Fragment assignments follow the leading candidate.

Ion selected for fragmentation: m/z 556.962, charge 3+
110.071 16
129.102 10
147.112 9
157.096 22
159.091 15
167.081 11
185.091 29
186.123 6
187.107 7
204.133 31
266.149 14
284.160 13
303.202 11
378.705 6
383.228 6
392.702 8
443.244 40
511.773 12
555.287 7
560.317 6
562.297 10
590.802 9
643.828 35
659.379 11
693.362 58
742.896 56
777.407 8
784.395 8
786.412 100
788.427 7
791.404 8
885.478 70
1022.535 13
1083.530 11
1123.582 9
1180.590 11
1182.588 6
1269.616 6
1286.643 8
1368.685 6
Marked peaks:
147.112 → y1+ +K
204.133 → y2+ +G
303.202 → y3+ +V
560.317 → y5+ +AW
659.379 → y6+ +V
788.427 → y7+ +E
885.478 → y8+ +P
443.244 → y8++
1022.535 → y9+ +H
511.773 → y9++
1123.582 → y10+ +T
562.297 → y10++
1286.643 → y11+ +Y
643.828 → y11++
693.362 → y12++ +V
742.896 → y13++ +V
786.412 → y14++ +S
185.091 → b2+ +PS
284.160 → b3+ +V
383.228 → b4+ +V
784.395 → b7+ +YTH
392.702 → b7++
555.287 → b10++ +PEV
1180.590 → b11+ +A
590.802 → b11++
129.102 → y1-H2O+
186.123 → y2-H2O+
187.107 → y2-NH3+
1269.616 → y11-NH3+
1368.685 → y12-NH3+
777.407 → y14-H2O++
167.081 → b2-H2O+
266.149 → b3-H2O+
157.096 → a2+
110.071 → imm(H)
159.091 → imm(W)
First choice: PSVVYTHPEVAWVGK
Estimated probability: 99%
Molecular formula: C79H117N19O21
Theoretical neutral mass: 1667.8671 Da
Intensity explained: 96%
Cleavages seen: 14 of 14
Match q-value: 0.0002

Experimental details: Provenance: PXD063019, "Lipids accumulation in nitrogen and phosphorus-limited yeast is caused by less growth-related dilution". The study covers Yarrowia lipolytica and Rhodotorula toruloides. The sample: strain: IFO0880; material: cells; method: label-free data-dependent acquisition, Orbitrap Fusion Lumos. Cleaved with trypsin. Note that fragmentation was by HCD.